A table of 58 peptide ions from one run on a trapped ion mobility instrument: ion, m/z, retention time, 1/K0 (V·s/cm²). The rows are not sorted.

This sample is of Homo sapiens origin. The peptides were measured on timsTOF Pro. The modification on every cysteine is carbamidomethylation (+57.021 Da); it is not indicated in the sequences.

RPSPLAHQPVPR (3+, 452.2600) RT 21.2 min; 1/K0 = 0.781
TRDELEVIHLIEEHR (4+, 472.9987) RT 58.3 min; 1/K0 = 0.756
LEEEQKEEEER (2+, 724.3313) RT 14.6 min; 1/K0 = 1.002
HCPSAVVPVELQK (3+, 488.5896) RT 40.7 min; 1/K0 = 0.814
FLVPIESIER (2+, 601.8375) RT 71.6 min; 1/K0 = 0.912
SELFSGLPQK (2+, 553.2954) RT 50.7 min; 1/K0 = 0.876
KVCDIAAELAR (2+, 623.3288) RT 43.0 min; 1/K0 = 0.942
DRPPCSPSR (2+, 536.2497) RT 9.2 min; 1/K0 = 0.825
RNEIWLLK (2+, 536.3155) RT 49.9 min; 1/K0 = 0.867
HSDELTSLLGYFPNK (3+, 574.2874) RT 76.7 min; 1/K0 = 0.873
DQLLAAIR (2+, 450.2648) RT 52.3 min; 1/K0 = 0.821
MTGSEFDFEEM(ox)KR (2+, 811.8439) RT 40.4 min; 1/K0 = 1.088
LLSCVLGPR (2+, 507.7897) RT 48.5 min; 1/K0 = 0.838
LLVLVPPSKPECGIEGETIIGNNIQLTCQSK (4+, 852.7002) RT 82.5 min; 1/K0 = 1.066
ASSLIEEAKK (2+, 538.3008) RT 21.2 min; 1/K0 = 0.872
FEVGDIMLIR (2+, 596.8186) RT 82.5 min; 1/K0 = 0.901
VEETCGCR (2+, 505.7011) RT 2.6 min; 1/K0 = 0.812
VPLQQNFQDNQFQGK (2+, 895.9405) RT 47.8 min; 1/K0 = 1.081
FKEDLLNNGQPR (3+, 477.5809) RT 36.2 min; 1/K0 = 0.795
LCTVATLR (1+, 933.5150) RT 35.0 min; 1/K0 = 1.245
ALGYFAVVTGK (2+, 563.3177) RT 62.4 min; 1/K0 = 0.905
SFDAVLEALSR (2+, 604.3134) RT 80.8 min; 1/K0 = 0.915
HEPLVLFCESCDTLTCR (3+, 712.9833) RT 63.4 min; 1/K0 = 0.887
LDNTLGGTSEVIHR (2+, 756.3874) RT 39.5 min; 1/K0 = 1.069
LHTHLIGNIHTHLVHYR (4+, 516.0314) RT 33.3 min; 1/K0 = 0.805
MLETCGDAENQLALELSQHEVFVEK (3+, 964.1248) RT 79.1 min; 1/K0 = 1.130
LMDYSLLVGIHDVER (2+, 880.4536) RT 74.5 min; 1/K0 = 1.198
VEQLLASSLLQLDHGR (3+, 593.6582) RT 72.4 min; 1/K0 = 0.862
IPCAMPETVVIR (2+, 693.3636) RT 59.3 min; 1/K0 = 0.981
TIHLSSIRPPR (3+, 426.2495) RT 33.4 min; 1/K0 = 0.798
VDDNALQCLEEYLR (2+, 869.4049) RT 91.5 min; 1/K0 = 1.089
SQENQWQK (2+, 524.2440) RT 12.5 min; 1/K0 = 0.848
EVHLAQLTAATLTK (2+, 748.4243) RT 54.7 min; 1/K0 = 1.044
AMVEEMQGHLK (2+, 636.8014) RT 33.7 min; 1/K0 = 0.963
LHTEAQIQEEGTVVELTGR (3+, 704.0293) RT 52.4 min; 1/K0 = 0.886
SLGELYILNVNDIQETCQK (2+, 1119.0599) RT 82.3 min; 1/K0 = 1.240
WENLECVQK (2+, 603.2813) RT 39.0 min; 1/K0 = 0.895
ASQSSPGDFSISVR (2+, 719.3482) RT 48.1 min; 1/K0 = 0.974
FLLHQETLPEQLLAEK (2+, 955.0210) RT 71.1 min; 1/K0 = 1.172
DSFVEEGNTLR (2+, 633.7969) RT 43.6 min; 1/K0 = 0.924
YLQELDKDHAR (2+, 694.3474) RT 23.3 min; 1/K0 = 1.000
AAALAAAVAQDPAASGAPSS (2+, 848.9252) RT 55.7 min; 1/K0 = 1.071
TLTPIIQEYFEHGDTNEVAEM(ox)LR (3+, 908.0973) RT 81.9 min; 1/K0 = 0.997
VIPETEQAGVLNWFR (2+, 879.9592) RT 84.2 min; 1/K0 = 1.116
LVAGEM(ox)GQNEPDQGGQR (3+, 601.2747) RT 23.9 min; 1/K0 = 0.862
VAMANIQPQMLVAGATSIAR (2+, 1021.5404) RT 83.6 min; 1/K0 = 1.203
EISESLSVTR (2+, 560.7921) RT 38.5 min; 1/K0 = 0.866
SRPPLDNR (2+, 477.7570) RT 7.7 min; 1/K0 = 0.812
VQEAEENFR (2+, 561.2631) RT 24.7 min; 1/K0 = 0.878
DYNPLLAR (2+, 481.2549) RT 46.5 min; 1/K0 = 0.834
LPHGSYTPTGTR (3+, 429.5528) RT 23.6 min; 1/K0 = 0.762
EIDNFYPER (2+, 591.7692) RT 44.3 min; 1/K0 = 0.908
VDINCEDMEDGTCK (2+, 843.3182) RT 38.3 min; 1/K0 = 1.047
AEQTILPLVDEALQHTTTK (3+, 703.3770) RT 79.9 min; 1/K0 = 0.959
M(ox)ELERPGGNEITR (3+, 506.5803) RT 27.7 min; 1/K0 = 0.822
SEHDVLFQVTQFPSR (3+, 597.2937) RT 64.3 min; 1/K0 = 0.832
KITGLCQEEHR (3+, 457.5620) RT 16.0 min; 1/K0 = 0.766
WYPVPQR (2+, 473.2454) RT 40.3 min; 1/K0 = 0.808